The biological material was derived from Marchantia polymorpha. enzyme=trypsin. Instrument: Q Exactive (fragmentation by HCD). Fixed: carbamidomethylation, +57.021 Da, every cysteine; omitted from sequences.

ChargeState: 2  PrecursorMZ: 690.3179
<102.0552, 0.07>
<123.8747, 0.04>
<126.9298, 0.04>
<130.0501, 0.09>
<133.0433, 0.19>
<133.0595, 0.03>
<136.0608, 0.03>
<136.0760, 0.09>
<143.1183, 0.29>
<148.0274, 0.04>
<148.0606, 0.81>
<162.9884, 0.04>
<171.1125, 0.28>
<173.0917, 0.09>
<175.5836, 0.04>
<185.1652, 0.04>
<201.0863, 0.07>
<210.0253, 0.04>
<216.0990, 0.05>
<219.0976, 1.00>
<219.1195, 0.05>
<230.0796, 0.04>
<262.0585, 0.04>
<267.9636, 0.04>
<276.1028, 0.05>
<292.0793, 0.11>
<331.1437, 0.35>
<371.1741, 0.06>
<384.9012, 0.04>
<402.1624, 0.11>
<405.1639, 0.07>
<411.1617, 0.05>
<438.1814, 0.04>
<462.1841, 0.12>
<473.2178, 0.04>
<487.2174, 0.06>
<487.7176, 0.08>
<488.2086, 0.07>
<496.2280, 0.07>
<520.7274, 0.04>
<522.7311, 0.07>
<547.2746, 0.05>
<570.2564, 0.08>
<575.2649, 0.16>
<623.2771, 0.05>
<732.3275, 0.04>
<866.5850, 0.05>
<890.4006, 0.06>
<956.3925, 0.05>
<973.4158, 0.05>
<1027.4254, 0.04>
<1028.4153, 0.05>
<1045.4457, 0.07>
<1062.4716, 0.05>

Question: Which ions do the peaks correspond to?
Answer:
y1	148.0606
y2	219.0976
b2	171.1125
b3	331.1437
b4	462.1841
b5	575.2649
b10	1062.4716
y1-18	130.0501
y2-18	201.0863
b9-18	973.4158
b10-17	1045.4457
a2	143.1183
a5	547.2746
internal-TA	173.0917
internal-NT	216.0990
internal-CM	292.0793
internal-CMI	405.1639
immonium E	102.0552
immonium C(cam)	133.0433

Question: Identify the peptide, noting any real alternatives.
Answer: {"AVCMISNNTAVAE": "confident"}